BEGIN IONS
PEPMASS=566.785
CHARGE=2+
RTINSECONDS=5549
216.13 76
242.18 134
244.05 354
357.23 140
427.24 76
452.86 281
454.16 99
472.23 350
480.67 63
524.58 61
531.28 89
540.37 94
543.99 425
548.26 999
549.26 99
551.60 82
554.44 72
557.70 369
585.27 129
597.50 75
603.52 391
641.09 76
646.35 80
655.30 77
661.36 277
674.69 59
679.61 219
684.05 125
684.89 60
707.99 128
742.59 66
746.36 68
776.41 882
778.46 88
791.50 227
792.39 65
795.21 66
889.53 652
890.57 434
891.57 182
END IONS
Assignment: [Carbamidomethyl]-ADIDLPFER, probability 65%; else AD[Carbamidomethyl]IDLPFER, probability 10%
These differ only in where the modification sits.
Precursor neutral mass: 1131.555 Da
Matched peaks (best match): y4 (548.26) | y6 (776.41) | y7 (889.53) | y7 13C (890.57) | precursor-H2O++ (557.70) | b2 (244.05) | b4 (472.23) | y5 (661.36) | b3 (357.23) | b5 (585.27) | y4 13C (549.26) | b4-H2O (454.16) | y4-NH3 (531.28) | a2 (216.13)

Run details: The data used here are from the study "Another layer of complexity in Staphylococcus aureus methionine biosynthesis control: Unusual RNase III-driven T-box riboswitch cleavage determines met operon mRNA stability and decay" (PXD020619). Sample origin: Staphylococcus aureus subsp. aureus str. Newman. Conditions of this sample: strain: Newman; material: cells; medium: chemically defined medium without methionine; treatment: methionine addition after methionine deprivation; dose: 10 mM methionine; time: 240 min after methionine addition; method: Orbitrap Elite, label-free. Digest: trypsin. For these spectra the fragmentation method was CID. Fragments were measured at unit resolution, so match them within 0.5 m/z.